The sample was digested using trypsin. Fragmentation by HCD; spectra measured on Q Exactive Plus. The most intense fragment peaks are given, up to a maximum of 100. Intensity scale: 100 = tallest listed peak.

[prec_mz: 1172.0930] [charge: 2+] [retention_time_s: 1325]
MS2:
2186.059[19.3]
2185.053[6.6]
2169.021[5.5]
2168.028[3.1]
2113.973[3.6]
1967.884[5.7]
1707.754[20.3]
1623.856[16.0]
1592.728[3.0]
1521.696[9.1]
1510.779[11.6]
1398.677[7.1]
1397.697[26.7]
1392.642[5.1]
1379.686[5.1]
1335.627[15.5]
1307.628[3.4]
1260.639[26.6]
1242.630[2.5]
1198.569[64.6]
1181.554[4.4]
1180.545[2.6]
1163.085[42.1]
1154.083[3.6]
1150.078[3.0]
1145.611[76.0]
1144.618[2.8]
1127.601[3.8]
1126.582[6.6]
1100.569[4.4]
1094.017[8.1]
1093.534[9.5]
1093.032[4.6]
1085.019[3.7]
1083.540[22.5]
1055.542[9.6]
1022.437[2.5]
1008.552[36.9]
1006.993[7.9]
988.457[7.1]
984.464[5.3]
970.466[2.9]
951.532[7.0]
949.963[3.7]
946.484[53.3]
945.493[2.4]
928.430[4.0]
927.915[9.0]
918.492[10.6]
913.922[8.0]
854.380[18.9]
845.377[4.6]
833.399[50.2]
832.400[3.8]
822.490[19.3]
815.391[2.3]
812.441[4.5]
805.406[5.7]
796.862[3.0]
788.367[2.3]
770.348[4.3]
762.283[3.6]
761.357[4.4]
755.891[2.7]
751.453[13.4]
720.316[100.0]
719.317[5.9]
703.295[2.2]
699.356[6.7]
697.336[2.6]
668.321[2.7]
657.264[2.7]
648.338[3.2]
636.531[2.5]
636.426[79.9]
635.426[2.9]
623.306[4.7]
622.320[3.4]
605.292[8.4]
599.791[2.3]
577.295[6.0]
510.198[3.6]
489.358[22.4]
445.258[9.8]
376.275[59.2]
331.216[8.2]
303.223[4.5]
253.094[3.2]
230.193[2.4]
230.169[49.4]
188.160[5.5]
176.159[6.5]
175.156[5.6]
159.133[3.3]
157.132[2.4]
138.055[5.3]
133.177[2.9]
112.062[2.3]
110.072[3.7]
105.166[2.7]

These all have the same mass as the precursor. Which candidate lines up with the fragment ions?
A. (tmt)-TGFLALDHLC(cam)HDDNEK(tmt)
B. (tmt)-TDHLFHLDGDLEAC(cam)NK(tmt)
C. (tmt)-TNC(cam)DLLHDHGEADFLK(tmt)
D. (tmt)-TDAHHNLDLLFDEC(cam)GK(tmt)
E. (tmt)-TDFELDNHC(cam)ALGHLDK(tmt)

Best fit: C
b and y ions with a match: 6 for A, 5 for B, 36 for C, 5 for D and 5 for E.

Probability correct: 99%
Annotation:
* 376.275 = y1
* 489.358 = y2
* 636.426 = y3
* 751.453 = y4
* 822.490 = y5
* 951.532 = y6
* 1008.552 = y7
* 1145.611 = y8
* 1260.639 = y9
* 1397.697 = y10
* 699.356 = y10(2+)
* 1510.779 = y11
* 755.891 = y11(2+)
* 1623.856 = y12
* 812.441 = y12(2+)
* 949.963 = y14(2+)
* 1006.993 = y15(2+)
* 331.216 = b1
* 445.258 = b2
* 605.292 = b3
* 720.316 = b4
* 833.399 = b5
* 946.484 = b6
* 1083.540 = b7
* 1198.569 = b8
* 599.791 = b8(2+)
* 1335.627 = b9
* 668.321 = b9(2+)
* 1392.642 = b10
* 1521.696 = b11
* 1592.728 = b12
* 796.862 = b12(2+)
* 1707.754 = b13
* 854.380 = b13(2+)
* 927.915 = b14(2+)
* 984.464 = b15(2+)
* 1127.601 = y8-H2O
* 1242.630 = y9-H2O
* 1379.686 = y10-H2O
* 703.295 = b4-NH3
* 815.391 = b5-H2O
* 845.377 = b13-H2O(2+)
* 303.223 = a1
* 577.295 = a3
* 805.406 = a5
* 918.492 = a6
* 1055.542 = a7
* 1307.628 = a9
* 1163.085 = precursor-H2O(2+)
* 253.094 = int HD
* 110.072 = immonium H
* 230.169 = cleaved tag